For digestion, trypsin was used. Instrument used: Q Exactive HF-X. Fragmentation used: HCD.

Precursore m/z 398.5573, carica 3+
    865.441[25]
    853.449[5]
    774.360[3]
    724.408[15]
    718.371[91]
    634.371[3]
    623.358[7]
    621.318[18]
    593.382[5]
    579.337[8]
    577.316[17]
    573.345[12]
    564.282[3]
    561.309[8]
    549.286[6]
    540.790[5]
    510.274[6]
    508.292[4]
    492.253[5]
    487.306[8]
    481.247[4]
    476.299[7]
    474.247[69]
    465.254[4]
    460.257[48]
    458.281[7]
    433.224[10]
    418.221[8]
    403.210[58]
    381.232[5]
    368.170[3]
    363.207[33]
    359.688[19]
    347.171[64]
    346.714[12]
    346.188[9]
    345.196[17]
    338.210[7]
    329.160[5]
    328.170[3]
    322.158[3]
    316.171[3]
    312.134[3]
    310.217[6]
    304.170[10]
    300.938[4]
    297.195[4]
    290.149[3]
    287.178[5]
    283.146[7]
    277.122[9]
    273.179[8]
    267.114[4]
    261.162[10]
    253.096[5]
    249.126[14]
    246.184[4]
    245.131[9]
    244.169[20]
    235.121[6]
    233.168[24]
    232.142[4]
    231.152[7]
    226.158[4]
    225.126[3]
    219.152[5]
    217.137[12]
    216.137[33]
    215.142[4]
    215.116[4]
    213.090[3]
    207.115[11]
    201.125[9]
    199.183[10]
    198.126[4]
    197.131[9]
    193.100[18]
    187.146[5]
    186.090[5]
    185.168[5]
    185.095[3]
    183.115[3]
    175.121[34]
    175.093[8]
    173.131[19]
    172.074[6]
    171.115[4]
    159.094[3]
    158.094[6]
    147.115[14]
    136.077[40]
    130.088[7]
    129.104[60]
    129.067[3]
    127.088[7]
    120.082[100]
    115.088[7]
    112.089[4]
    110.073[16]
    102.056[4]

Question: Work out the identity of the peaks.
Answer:
175.121 y1 +R
232.142 y2 +G
346.188 y3 +N
403.210 y4 +G
474.247 y5 +A
621.318 y6 +F
718.371 y7 +P
359.688 y7^2
865.441 y8 +F
433.224 y8^2
540.790 y10^2 +SK
201.125 b2 +IS
573.345 b5 +KFP
287.178 b5^2
510.274 b10^2
158.094 y1-17
215.116 y2-17
329.160 y3-17
183.115 b2-18
458.281 b4-18
173.131 a2
316.171 internal-PFA
345.196 internal-SKF-18
363.207 internal-SKF
460.257 internal-SKFP
112.089 Imm-R-17
120.082 Imm-F

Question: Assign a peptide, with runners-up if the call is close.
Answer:
- ISKFPFAGNGR, confident, 99%